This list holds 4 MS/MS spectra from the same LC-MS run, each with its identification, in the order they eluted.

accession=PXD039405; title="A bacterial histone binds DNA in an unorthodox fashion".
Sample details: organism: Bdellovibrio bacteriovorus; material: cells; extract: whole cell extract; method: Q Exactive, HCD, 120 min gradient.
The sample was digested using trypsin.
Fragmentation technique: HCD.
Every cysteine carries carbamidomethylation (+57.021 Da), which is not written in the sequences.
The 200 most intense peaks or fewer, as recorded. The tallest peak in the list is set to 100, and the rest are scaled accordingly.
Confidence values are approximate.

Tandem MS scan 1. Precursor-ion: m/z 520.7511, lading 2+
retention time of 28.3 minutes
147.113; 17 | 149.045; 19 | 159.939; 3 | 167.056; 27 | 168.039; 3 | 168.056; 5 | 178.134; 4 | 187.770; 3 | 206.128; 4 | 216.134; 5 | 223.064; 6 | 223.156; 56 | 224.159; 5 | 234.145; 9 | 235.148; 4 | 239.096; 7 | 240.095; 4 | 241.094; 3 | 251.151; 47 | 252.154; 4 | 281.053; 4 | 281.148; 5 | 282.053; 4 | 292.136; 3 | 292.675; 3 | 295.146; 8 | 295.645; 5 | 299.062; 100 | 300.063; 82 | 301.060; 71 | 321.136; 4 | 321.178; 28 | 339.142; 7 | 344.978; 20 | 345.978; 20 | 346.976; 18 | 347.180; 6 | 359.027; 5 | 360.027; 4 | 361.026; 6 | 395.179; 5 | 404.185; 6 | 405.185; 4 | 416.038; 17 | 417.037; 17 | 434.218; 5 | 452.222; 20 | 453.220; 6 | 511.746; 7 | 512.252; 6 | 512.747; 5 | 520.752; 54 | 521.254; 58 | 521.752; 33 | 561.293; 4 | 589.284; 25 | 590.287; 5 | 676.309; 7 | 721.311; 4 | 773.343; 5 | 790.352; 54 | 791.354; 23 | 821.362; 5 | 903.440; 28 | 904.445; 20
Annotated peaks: 147.11 [y1 +K]; 234.15 [y2 +S]; 321.18 [y3 +S]; 676.31 [y6 +SHM]; 790.35 [y7 +N]; 903.44 [y8 +L]; 251.15 [b2 +HL]; 452.22 [b4 +NS]; 589.28 [b5 +H]; 295.15 [b5 2+]; 404.19 [b7 2+ +MS]; 216.13 [y2-H2O]; 347.18 [b3-H2O]; 434.22 [b4-H2O]; 395.18 [b7-H2O 2+]; 223.16 [a2]; 561.29 [a5]; 511.75 [parent-H2O 2+]; 520.75 [parent 2+]; 339.14 [internal NSH]; 224.16 [a2 isotope]; 252.15 [b2 isotope]; 295.65 [b5 2+ isotope]; 512.25 [parent-H2O 2+ isotope]; 521.25 [parent 2+ isotope]; 521.75 [parent 2+ 2nd isotope]; 590.29 [b5 isotope]; 791.35 [y7 isotope]; 904.45 [y8 isotope]
Sequences that fit:
- HLNSHMSSK, near certain
Species: Bdellovibrio bacteriovorus

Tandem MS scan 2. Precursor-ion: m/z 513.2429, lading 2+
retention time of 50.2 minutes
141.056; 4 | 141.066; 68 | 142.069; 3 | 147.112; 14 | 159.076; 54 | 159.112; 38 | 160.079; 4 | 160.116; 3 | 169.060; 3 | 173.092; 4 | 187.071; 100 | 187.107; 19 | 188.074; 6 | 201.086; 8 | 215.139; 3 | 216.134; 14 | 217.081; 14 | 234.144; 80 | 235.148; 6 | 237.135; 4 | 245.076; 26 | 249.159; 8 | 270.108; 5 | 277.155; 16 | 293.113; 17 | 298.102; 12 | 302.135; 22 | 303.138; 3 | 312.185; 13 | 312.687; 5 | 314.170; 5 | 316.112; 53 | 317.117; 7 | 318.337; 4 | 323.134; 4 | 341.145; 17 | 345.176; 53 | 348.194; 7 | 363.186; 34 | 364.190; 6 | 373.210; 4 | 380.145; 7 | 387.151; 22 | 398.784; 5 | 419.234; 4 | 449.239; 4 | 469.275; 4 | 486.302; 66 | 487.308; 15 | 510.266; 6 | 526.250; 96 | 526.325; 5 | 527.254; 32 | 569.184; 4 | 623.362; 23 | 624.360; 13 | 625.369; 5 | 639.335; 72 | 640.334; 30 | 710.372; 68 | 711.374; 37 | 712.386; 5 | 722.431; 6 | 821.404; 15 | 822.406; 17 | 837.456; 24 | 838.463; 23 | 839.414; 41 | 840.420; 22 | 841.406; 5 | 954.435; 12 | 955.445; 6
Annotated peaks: 147.11 [y1 +K]; 234.14 [y2 +S]; 363.19 [y3 +E]; 526.25 [y4 +Y]; 639.34 [y5 +L]; 710.37 [y6 +A]; 839.41 [y7 +E]; 954.44 [y8 +D]; 187.07 [b2 +AD]; 316.11 [b3 +E]; 387.15 [b4 +A]; 216.13 [y2-H2O]; 345.18 [y3-H2O]; 821.40 [y7-H2O]; 169.06 [b2-H2O]; 298.10 [b3-H2O]; 159.08 [a2]; 173.09 [internal EA-CO]; 201.09 [internal EA]; 217.08 [internal ES]; 245.08 [internal DE]; 249.16 [internal LY-CO]; 277.16 [internal LY]; 293.11 [internal YE]; 314.17 [internal EAL]; 348.19 [internal ALY]; 380.15 [internal YES]; 160.08 [a2 isotope]; 188.07 [b2 isotope]; 235.15 [y2 isotope]; 317.12 [b3 isotope]; 364.19 [y3 isotope]; 527.25 [y4 isotope]; 640.33 [y5 isotope]; 711.37 [y6 isotope]; 840.42 [y7 isotope]; 955.45 [y8 isotope]
Sequences that fit:
- ADEALYESK, near certain

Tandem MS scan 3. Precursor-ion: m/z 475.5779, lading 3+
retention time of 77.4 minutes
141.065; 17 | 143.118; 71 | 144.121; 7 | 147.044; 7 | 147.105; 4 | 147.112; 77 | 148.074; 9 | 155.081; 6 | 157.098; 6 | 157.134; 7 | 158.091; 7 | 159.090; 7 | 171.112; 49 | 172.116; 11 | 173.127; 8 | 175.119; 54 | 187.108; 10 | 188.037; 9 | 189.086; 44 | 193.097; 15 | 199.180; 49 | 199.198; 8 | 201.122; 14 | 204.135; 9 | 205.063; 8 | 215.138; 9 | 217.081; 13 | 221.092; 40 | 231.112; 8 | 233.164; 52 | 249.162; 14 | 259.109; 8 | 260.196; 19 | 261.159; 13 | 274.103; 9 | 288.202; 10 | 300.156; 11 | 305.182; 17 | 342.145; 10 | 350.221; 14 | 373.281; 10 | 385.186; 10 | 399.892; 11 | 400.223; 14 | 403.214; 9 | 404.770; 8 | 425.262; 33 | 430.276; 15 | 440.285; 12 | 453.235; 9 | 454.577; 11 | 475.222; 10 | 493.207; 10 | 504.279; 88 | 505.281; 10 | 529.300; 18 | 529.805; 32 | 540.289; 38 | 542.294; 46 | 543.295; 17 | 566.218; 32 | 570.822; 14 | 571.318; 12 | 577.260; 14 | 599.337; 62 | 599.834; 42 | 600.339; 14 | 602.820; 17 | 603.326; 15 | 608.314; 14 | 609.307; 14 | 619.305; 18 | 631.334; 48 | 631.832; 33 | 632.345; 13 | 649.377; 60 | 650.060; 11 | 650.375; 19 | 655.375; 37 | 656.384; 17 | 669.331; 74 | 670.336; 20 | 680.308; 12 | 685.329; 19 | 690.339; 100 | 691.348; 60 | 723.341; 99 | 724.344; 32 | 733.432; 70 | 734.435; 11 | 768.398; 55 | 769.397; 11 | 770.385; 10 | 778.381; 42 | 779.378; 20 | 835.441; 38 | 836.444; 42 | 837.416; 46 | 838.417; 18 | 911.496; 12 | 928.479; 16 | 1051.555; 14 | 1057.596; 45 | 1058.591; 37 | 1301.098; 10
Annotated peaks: 147.11 [y1 +K]; 260.20 [y2 +L]; 373.28 [y3 +L]; 1057.60 [y10]; 529.30 [y10 2+]; 602.82 [y11 2+ +M[+15.9949]]; 631.33 [y12 2+ +G]; 221.09 [b2 +YG]; 570.82 [y11-CH4SO 2+]; 193.10 [a2]; 603.33 [y11 2+ isotope]; 631.83 [y12 2+ isotope]; 1058.59 [y10 isotope]
Sequences that fit:
- YGM[+15.9949]GGEAVRDLLK, very likely
Species: Bdellovibrio bacteriovorus
Apparently also in the isolation window: KGDVAAIVEDLHR, 3+, precursor 474.93. Ions: 175.12 [y1]; 425.26 [y3]; 540.29 [y4]; 542.29 [b6]; 655.38 [b7]; 669.33 [y5]; 768.40 [y6]

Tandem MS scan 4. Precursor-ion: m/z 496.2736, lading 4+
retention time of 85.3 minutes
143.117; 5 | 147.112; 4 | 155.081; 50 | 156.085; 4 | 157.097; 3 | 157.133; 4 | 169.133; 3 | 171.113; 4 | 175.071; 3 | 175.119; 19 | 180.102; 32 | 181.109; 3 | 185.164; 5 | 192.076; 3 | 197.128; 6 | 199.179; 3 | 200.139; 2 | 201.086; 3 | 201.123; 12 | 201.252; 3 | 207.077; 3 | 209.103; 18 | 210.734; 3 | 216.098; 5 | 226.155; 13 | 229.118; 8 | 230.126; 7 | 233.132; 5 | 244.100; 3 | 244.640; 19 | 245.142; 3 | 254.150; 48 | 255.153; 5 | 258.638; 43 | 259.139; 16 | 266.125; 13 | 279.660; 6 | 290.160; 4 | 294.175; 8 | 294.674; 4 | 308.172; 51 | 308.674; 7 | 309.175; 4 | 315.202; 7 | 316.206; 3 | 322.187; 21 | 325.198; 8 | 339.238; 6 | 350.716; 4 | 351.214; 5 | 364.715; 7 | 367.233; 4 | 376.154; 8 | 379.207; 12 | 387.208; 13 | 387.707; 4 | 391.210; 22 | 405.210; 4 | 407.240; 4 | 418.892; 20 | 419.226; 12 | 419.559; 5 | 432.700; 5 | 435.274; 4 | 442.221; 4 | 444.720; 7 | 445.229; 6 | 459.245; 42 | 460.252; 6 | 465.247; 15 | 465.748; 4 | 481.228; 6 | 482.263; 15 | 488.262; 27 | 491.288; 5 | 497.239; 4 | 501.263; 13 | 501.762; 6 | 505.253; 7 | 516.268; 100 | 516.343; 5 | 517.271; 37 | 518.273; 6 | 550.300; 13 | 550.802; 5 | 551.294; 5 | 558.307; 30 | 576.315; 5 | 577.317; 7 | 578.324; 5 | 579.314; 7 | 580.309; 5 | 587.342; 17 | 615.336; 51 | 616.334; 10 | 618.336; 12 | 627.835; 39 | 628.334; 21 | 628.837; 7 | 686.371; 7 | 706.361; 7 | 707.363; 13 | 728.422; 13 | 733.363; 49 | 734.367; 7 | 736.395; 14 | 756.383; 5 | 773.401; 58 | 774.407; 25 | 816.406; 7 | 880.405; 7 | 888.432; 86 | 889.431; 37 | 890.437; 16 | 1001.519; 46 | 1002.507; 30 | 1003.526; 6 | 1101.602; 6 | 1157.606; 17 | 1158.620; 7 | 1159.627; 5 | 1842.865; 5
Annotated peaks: 175.12 [y1 +R]; 322.19 [y2 +F]; 459.25 [y3 +H]; 230.13 [y3 2+]; 558.31 [y4 +V]; 279.66 [y4 2+]; 686.37 [y5 +Q]; 773.40 [y6 +S]; 387.21 [y6 2+]; 888.43 [y7 +D]; 444.72 [y7 2+]; 1001.52 [y8 +I]; 501.26 [y8 2+]; 1157.61 [y10 +GV]; 579.31 [y10 2+]; 627.84 [y11 2+ +P]; 418.89 [y11 3+]; 209.10 [b2 +AH]; 266.13 [b3 +G]; 379.21 [b4 +L]; 516.27 [b5 +H]; 258.64 [b5 2+]; 615.34 [b6 +V]; 308.17 [b6 2+]; 728.42 [b7 +L]; 364.72 [b7 2+]; 491.29 [b10 2+ +PGV]; 442.22 [y3-NH3]; 756.38 [y6-NH3]; 181.11 [a2]; 351.21 [a4]; 587.34 [a6]; 143.12 [internal GL-CO]; 155.08 [internal PG]; 157.10 [internal GV]; 171.11 [internal GL]; 201.12 [internal ID-CO]; 216.10 [internal SQ]; 229.12 [internal ID]; 254.15 [internal PGV]; 367.23 [internal VLPG]; 407.24 [internal GLHV]; 445.23 [internal HGLH]; 482.26 [internal PGVID]; 156.09 [internal PG isotope]; 255.15 [internal PGV isotope]; 259.14 [b5 2+ isotope]; 308.67 [b6 2+ isotope]; 309.18 [b6 2+ 2nd isotope]; 387.71 [y6 2+ isotope]; 419.23 [y11 3+ isotope]; 419.56 [y11 3+ 2nd isotope]; 460.25 [y3 isotope]; 501.76 [y8 2+ isotope]; 517.27 [b5 isotope]; 518.27 [b5 2nd isotope]; 616.33 [b6 isotope]; 628.33 [y11 2+ isotope]; 628.84 [y11 2+ 2nd isotope]; 774.41 [y6 isotope]; 889.43 [y7 isotope]; 890.44 [y7 2nd isotope]
Sequences that fit:
- AHGLHVLPGVIDSQVHFR, near certain
Species: Bdellovibrio bacteriovorus